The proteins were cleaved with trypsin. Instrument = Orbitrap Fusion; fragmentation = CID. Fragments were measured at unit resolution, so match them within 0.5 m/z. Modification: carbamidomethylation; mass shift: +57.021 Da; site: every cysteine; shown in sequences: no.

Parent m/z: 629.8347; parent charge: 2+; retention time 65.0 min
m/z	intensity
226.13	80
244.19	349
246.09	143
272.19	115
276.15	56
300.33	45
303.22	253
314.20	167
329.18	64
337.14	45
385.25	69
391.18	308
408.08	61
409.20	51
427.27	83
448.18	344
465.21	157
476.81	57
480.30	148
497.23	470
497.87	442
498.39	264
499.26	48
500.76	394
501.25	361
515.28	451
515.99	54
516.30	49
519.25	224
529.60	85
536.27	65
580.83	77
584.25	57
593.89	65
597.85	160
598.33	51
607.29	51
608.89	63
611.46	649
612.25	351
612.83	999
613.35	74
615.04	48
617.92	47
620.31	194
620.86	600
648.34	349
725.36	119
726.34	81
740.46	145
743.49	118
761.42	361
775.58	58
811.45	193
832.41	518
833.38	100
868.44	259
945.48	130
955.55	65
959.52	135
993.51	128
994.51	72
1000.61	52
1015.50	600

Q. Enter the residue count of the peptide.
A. 12 residues.

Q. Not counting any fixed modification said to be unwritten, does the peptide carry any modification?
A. Yes; oxidation on M10.

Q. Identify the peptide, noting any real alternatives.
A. LAELAIEAGM[+15.9949]PK (prob. 99%)

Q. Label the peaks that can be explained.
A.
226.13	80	y2-H2O
244.19	349	y2
246.09	143	unassigned
272.19	115	unassigned
276.15	56	unassigned
300.33	45	unassigned
303.22	253	unassigned
314.20	167	b3
329.18	64	unassigned
337.14	45	unassigned
385.25	69	unassigned
391.18	308	y3
408.08	61	unassigned
409.20	51	unassigned
427.27	83	b4
448.18	344	y4
465.21	157	unassigned
476.81	57	unassigned
480.30	148	b5-H2O
497.23	470	unassigned
497.87	442	unassigned
498.39	264	unassigned
499.26	48	unassigned
500.76	394	unassigned
501.25	361	y5-H2O
515.28	451	unassigned
515.99	54	unassigned
516.30	49	unassigned
519.25	224	y5
529.60	85	unassigned
536.27	65	unassigned
580.83	77	unassigned
584.25	57	unassigned
593.89	65	unassigned
597.85	160	unassigned
598.33	51	unassigned
607.29	51	unassigned
608.89	63	unassigned
611.46	649	b6
612.25	351	unassigned
612.83	999	unassigned
613.35	74	unassigned
615.04	48	unassigned
617.92	47	unassigned
620.31	194	unassigned
620.86	600	prec-H2O++
648.34	349	y6
725.36	119	unassigned
726.34	81	unassigned
740.46	145	b7
743.49	118	unassigned
761.42	361	y7
775.58	58	unassigned
811.45	193	b8
832.41	518	y8
833.38	100	y8 iso1
868.44	259	b9
945.48	130	y9
955.55	65	unassigned
959.52	135	unassigned
993.51	128	unassigned
994.51	72	unassigned
1000.61	52	unassigned
1015.50	600	b10

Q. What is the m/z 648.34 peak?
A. m/z 648.34 represents y6, namely the last 6 residues (EAGMPK), charge 1+.